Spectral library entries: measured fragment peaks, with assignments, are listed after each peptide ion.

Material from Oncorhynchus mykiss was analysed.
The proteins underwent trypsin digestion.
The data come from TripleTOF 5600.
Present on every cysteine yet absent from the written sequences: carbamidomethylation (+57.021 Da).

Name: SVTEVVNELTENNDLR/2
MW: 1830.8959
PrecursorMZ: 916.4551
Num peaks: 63
201.120 8 internal VT
203.100 8 internal TE-CO
226.117 5
228.134 5
229.099 5
231.095 29 internal TE
235.112 5
243.142 8
256.110 5
270.146 11 b3-H2O
271.190 8
288.199 45 y2
300.123 8
302.168 8
330.166 16 internal VTE
336.165 8
343.163 11
343.204 8
381.171 17
399.190 24 b4-H2O
417.197 13 b4
452.262 11
488.291 11
498.251 19 b5-H2O
512.253 8
516.251 11
569.242 8
597.328 8 b6-H2O
614.324 5
631.310 29 y5
633.296 8
646.350 8
760.358 27 y6
843.420 10
858.406 8 b8
861.404 64 y7
862.431 13
944.468 8
957.469 11 y8-NH3
974.467 24 y8
974.528 22
1085.513 5 y9-H2O
1103.518 19 y9
1184.545 11 b11-NH3
1200.585 16
1201.568 11 b11
1217.561 62 y10
1218.545 14
1218.635 16
1288.593 11
1299.589 11 y11-NH3
1316.650 100 y11
1317.676 32
1327.625 13
1330.650 5
1359.645 5
1398.708 5 y12-NH3
1415.713 29 y12
1416.695 11
1429.616 8
1431.662 5
1484.643 5
1499.745 3
Assignment confidence: 99%

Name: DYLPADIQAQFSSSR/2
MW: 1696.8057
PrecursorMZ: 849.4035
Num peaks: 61
209.098 5
215.148 5
218.146 5
225.100 5
229.132 5
231.111 5
233.094 8
242.194 8
251.102 62 a2
254.115 8
275.180 8
279.102 38 b2
284.119 17
316.127 8
341.212 5
357.213 5
392.189 8 b3
410.209 5
436.207 8 y4
480.220 8
525.271 8
562.220 13
568.296 13
577.276 9
583.313 8
588.305 11
590.224 21
653.826 24 y12(2+)
710.365 8 y13(2+)
711.340 11 y6
773.429 8
782.380 35 y7
783.411 11
784.401 8
892.449 8
893.414 8 y8-NH3
910.427 30 y8
911.450 8
1018.506 11
1023.536 19 y9
1043.536 9
1114.541 8
1130.527 8
1131.555 8
1138.548 21 y10
1143.587 5
1191.554 8 y11-H2O
1209.562 14
1209.625 14
1210.547 11
1246.607 8
1289.632 5 y12-NH3
1306.638 100 y12
1306.766 5
1308.607 5
1356.703 8
1389.659 5
1411.722 5
1419.717 5 y13
1464.668 5
1497.663 3
Assignment confidence: 90%

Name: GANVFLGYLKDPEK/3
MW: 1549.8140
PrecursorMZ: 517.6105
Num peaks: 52
213.165 15
214.124 25
216.102 15
221.094 20
227.105 21
227.187 15
228.099 10
233.161 25
239.091 15
243.110 46 b3
258.151 30
261.157 20 internal FL
276.151 15 y2
314.180 26
334.169 15
344.166 15
361.172 15
373.206 100 y3
374.204 15
391.763 20
475.249 36 y8(2+)
577.288 36
593.297 36
605.332 98 y10(2+)
616.367 21
646.818 20
654.870 25 y11(2+)
664.349 58
690.387 31
693.406 20
711.883 67 y12(2+)
729.412 57 y6
749.403 10
773.378 15
777.439 20
837.443 38
916.486 20
930.454 10
949.492 67 y8
950.529 10
951.503 10
959.497 10
1050.560 10
1062.545 10
1062.577 52 y9
1062.594 46
1064.526 15
1081.585 10
1210.690 15
1293.653 5
1405.736 46 y12-NH3
1493.507 5
Assignment confidence: 99%

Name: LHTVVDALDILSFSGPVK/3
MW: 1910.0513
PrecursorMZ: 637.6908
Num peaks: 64
201.125 7 internal TV
207.111 2 internal SF-CO
223.155 2 a2
227.175 2 internal IL
229.119 6 internal LD
234.126 3
235.109 2 internal SF
239.116 2 internal HT
242.112 3 internal SGP
251.151 13 b2
254.153 2
296.195 2
300.157 3 internal DAL
313.187 3
334.190 4 b3-H2O
341.186 2
343.234 13 y3
348.164 2
352.200 8 b3
400.255 21 y4
405.258 2
415.187 3
415.220 2 internal TVVD
425.246 2 b8(2+)
433.254 8 b4-H2O
437.249 2 internal HTVV
451.267 9 b4
458.199 2
469.271 2 y5-H2O
486.246 2
487.288 22 y5
522.335 3
532.323 5 b5-H2O
550.330 9 b5
599.347 2
616.348 2 y6-H2O
619.325 2
634.354 32 y6
647.348 4 b6-H2O
665.363 19 b6
690.389 2
703.386 4 y7-H2O
708.398 5
714.370 4
718.386 17 b7-H2O
721.387 100 y7
736.394 47 b7
803.484 2
816.464 4 y8-H2O
831.477 3 b8-H2O
834.473 69 y8
849.480 14 b8
851.428 4
946.497 10 b9-H2O
947.547 13 y9
964.510 88 b9
964.513 5
966.515 3
1044.580 2 y10-H2O
1049.620 3
1059.585 3 b10-H2O
1062.581 24 y10
1077.592 26 b10
1259.693 2 b12-H2O
Assignment confidence: 98%

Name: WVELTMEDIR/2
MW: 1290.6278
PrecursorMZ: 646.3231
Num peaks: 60
201.116 4
213.090 4
213.146 10
215.134 4
217.085 4
217.131 6
219.150 4
233.161 4
240.112 4
241.135 10
245.123 6
258.158 39 a2
286.154 6 b2
288.202 18 y2
296.173 6
347.173 10
367.184 4
386.207 6 y3-NH3
391.237 25
392.177 8
398.172 14
415.182 13
437.254 6
500.232 6
507.239 6
554.304 10
567.944 8
612.328 6
663.306 6 y5
664.307 8
674.328 6
703.842 8
760.380 20 b6
764.350 27 y6
775.439 6
795.892 8
820.446 8
859.921 2
868.492 4
877.435 23 y7
891.439 6
919.521 4
978.489 8
1006.486 100 y8
1007.510 20
1016.451 6
1022.470 4
1078.516 4
1105.532 4 y9
1105.589 4
1115.520 4
1129.510 8
1176.560 4
1189.422 4
1312.587 2
1312.649 2
1335.606 4
1336.644 4
1389.629 4
1478.734 2
Assignment confidence: 99%